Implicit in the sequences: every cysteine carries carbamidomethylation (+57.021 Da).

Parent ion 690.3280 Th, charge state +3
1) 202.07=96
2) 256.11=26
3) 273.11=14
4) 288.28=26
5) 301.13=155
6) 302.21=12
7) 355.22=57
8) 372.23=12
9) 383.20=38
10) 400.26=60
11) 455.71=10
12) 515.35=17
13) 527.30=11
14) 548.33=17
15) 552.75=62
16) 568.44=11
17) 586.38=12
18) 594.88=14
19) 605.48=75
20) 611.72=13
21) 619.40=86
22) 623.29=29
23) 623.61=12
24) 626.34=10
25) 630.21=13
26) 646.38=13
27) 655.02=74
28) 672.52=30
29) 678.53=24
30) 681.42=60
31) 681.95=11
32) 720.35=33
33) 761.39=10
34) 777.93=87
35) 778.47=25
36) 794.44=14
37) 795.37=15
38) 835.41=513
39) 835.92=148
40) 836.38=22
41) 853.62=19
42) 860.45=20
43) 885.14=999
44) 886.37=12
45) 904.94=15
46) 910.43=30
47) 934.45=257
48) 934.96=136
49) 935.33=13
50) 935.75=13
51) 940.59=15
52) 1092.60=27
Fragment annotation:
y10++: 605.48
y11++: 655.02
y12++: 720.35
y13++: 777.93
y15++: 885.14
y16++: 934.45
b2: 202.07
b3: 301.13
y14++ or b15++: 835.41
Possible sequences:
* SNVVDDMVNSNSIMYKPR (probable)
Mods: none | Elemental formula: C86H141N25O30S2 | Precursor mass error: -4.6 ppm | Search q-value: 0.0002 | From protein: inositol-3-phosphate synthase (AB1Y20_023734, A0AB34JEP3) | Protein's organism: Prymnesium parvum | Precursor neutral mass: 2067.962 Da | Residues the ladder does not order: S1-N2, V4-D5, N9-R18

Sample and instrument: The sample material stems from Prymnesium parvum. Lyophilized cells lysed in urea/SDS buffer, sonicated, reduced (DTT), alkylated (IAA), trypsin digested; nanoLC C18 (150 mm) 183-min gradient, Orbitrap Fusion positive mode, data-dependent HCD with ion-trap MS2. The sample: strain: 12B1; material: lyophilized cell pellet; extract: tryptic peptides (urea/SDS lysate). The protease here was trypsin. Spectra from Orbitrap Fusion, fragmentation method CID. Low-resolution MS/MS; allow 0.5 m/z on fragment masses.